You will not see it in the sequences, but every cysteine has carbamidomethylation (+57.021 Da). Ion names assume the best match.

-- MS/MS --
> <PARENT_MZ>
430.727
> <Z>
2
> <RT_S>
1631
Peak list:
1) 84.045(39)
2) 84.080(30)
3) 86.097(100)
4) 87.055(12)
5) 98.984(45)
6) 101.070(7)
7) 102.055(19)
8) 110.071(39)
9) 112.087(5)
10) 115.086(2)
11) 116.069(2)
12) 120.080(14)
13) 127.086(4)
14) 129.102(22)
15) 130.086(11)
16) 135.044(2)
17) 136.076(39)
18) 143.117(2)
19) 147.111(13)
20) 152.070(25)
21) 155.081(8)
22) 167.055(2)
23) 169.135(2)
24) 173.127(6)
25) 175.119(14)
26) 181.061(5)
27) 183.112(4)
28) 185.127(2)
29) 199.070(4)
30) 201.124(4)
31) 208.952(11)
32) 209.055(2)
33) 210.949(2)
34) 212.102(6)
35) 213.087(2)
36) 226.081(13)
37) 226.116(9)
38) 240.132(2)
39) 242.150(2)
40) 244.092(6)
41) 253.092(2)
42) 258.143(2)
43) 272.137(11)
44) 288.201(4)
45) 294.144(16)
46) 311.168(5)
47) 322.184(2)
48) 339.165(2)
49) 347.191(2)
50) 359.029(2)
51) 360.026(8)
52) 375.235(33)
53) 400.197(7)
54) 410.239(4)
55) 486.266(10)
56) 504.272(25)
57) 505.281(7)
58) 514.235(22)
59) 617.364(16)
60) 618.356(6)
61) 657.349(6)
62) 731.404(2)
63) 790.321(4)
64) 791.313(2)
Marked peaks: 175.119 = y1+ | 288.201 = y2+ | 375.235 = y3+ | 504.272 = y4+ | 617.364 = y5+ | 731.404 = y6+ | 244.092 = b2+ | 486.266 = y4-H2O+ | 226.081 = b2-H2O+ | 339.165 = b3-H2O+ | 102.055 = a1+ | 84.045 = imm E-H2O | 86.097 = imm L/I | 87.055 = imm N | 112.087 = imm R-NH3
First choice: ENLESLR
Confidence: 99%
Mods: none | Chemical formula: C35H61N11O14 | Monoisotopic mass: 859.4399 Da | Matched intensity: 41% | Bond coverage: 6 of 6 | From protein: Nestin (Nes, Q6P5H2) | Position in protein: 1025-1031 | Precursor neutral mass: 859.439 Da | Order not shown by the fragments: none

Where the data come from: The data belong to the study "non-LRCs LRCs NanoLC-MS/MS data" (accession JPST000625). Taxon: Mus musculus. The sample: material: neural progenitor cells (CD133+CD24–), lateral ganglionic eminence; genotype: Tet-on H2B-GFP transgenic; treatment: doxycycline pulse at E9.5; time: embryonic day 17.5. The enzyme used for digestion was trypsin. Acquired on Q Exactive.